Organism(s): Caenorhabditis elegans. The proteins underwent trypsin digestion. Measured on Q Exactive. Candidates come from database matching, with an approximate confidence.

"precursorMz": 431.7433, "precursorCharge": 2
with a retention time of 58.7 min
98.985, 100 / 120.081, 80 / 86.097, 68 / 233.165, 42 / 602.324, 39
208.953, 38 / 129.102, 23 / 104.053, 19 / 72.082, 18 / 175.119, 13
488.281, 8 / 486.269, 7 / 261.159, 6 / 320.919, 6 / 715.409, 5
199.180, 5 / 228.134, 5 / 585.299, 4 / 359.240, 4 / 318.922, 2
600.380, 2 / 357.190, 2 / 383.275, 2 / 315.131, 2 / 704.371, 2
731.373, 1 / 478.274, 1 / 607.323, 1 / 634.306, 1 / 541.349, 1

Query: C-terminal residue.
Arginine, R.

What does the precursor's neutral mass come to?
A neutral mass of 861.472 Da follows from (m/z − 1.00728) × 2.

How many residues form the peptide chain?
7 residues in total.

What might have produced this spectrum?
1. FLNEALR | confident, 99%

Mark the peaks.
86.097 -> imm. L/I | 120.081 -> imm. F | 175.119 -> y1 | 228.134 -> internal LN | 233.165 -> a2 | 261.159 -> b2 | 315.131 -> internal NEA | 357.190 -> b3-H2O | 359.240 -> y3 | 488.281 -> y4 | 585.299 -> y5-NH3 | 602.324 -> y5 | 715.409 -> y6

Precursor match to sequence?
Calculation gives m/z 431.7427, hence an error of +1.4 ppm.

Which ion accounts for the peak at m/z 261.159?
The annotation at m/z 261.159 is b2, which stands for the first 2 residues (FL), charge 1+.

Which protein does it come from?
AAA domain-containing protein (CELE_F45D11.14, Q9N5T2), residues 83 to 89 (not unique: other genes encoding it, 1).